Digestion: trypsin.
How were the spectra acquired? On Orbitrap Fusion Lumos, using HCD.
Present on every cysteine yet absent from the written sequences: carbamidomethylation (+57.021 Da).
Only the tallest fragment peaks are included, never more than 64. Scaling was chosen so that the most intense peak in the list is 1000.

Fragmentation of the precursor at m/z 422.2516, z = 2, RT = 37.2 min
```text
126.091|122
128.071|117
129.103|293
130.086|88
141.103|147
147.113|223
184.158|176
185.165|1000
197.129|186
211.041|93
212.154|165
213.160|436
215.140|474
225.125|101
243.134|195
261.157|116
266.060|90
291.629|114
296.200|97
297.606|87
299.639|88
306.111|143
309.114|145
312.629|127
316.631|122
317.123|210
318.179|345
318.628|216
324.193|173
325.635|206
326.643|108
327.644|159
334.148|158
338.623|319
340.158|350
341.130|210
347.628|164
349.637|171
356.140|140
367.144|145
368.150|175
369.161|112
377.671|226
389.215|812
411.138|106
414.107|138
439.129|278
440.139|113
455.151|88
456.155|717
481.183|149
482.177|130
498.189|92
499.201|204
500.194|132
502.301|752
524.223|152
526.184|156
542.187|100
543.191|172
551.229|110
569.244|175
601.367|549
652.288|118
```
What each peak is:
129.103 → y1-18
130.086 → y1-17
147.113 → y1
215.140 → a2
225.125 → b2-18
243.134 → b2
261.157 → y2
318.179 → y3
324.193 → b3-18
389.215 → y4
502.301 → y5
601.367 → y6
Candidates, best first:
#1 ELVLAGNK	almost certain, 99%
PTMs: none
Molecular formula: C37H66N10O12
Share of listed intensity explained: 30%
Bond coverage: 6 of 7
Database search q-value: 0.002
Observed mass: 842.489 Da
Order not shown by the fragments: E1-L2